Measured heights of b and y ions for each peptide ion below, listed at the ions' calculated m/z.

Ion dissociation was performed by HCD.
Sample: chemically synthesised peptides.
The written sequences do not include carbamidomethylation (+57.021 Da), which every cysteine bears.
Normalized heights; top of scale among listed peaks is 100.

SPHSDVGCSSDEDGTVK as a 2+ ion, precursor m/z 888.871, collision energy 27
147.113 2 y1
246.181 2 y2
322.151 5 b3
404.250 7 y4
409.183 2 b4
519.277 2 y5
524.210 3 b5
623.278 4 b6
648.320 2 y6
796.828 100 y15^2
845.355 4 y16^2
937.411 2 y9
1154.463 10 y11
1253.531 5 y12
1368.558 5 y13
1455.590 9 y14

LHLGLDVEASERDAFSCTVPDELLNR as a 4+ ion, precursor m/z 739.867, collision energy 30
175.119 2 y1
251.150 17 b2
289.162 2 y2
364.234 8 b3
402.246 4 y3
421.256 1 b4
428.730 30 y7^2
515.330 4 y4
534.340 3 b5
580.957 3 b16^3
644.373 13 y5
649.367 5 b6
718.362 3 b13^2
748.435 5 b7
753.881 22 b14^2
759.400 9 y6
827.415 21 b15^2
856.452 100 y7
870.931 8 b16^2
877.478 4 b8
896.936 4 y15^2
950.947 5 b17^2
955.521 2 y8
1001.470 7 b18^2
1051.005 2 b19^2
1056.568 2 y9

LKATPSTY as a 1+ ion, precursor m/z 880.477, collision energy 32
182.081 5 y1
242.186 12 b2
283.129 25 y2
313.223 8 b3
370.161 7 y3
414.271 23 b4
467.214 100 y4
511.324 2 b5
568.261 23 y5
598.356 4 b6
639.298 2 y6
699.404 7 b7
767.393 8 y7

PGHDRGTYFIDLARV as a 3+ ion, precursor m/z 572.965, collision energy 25
118.086 3 y1
155.081 5 b2
229.658 1 y4^2
274.187 1 y2
282.138 2 b5^2
292.140 2 b3
343.713 9 y6^2
345.224 11 y3
361.172 7 b7^2
407.167 3 b4
417.248 7 y7^2
442.704 39 b8^2
458.309 25 y4
516.238 100 b9^2
630.294 31 b11^2
655.864 5 y11^2
686.420 38 y6
686.836 6 b12^2
713.378 14 y12^2
721.338 4 b7
781.907 15 y13^2
800.405 1 b14^2
810.418 26 y14^2
833.488 15 y7
884.401 13 b8
996.551 4 y8
1031.469 19 b9

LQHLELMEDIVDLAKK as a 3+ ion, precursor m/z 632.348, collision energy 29
147.113 26 y1
242.150 23 b2
275.208 19 y2
337.216 13 y6^2
346.245 12 y3
379.209 19 b3
393.758 14 y7^2
451.271 12 y8^2
459.329 23 y4
555.268 30 b9^2
574.356 71 y5
581.313 4 y10^2
621.336 44 b5
673.424 100 y6
734.420 55 b6
758.918 7 y13^2
786.508 24 y7
827.448 65 y14^2
865.460 27 b7
891.477 9 y15^2
901.535 47 y8
994.503 7 b8
1030.578 34 y9
1109.530 57 b9
1161.618 5 y10
1222.614 6 b10

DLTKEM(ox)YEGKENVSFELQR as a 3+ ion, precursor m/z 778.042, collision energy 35
175.119 84 y1
229.118 34 b2
303.178 9 y2
330.166 11 b3
416.262 21 y3
458.261 3 b4
545.304 18 y4
587.304 11 b5
625.330 9 y10^2
653.841 7 y11^2
670.806 6 b11^2
692.373 30 y5
727.827 3 b12^2
734.339 8 b6
779.405 100 y6
799.894 6 y13^2
873.412 7 y14^2
878.473 21 y7
992.516 30 y8
1052.504 5 y17^2
1121.559 23 y9
1306.675 7 y11

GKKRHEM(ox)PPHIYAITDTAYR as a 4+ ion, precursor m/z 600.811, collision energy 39
175.119 26 y1
186.124 3 b2
295.157 1 b7^3
327.508 2 b8^3
338.182 11 y2
368.714 2 b6^2
405.545 20 b10^3
409.219 18 y3
442.232 10 b7^2
443.240 7 b11^3
470.320 2 b4
490.758 12 b8^2
497.594 4 b12^3
510.267 61 y4
521.273 2 b13^3
539.285 12 b9^2
593.809 39 y10^2
607.814 100 b10^2
625.294 33 y5
664.356 17 b11^2
726.342 48 y6
736.421 3 b6
745.888 9 b12^2
781.406 7 b13^2
839.426 15 y7
883.457 8 b7
910.463 19 y8
1073.526 11 y9
1186.610 1 y10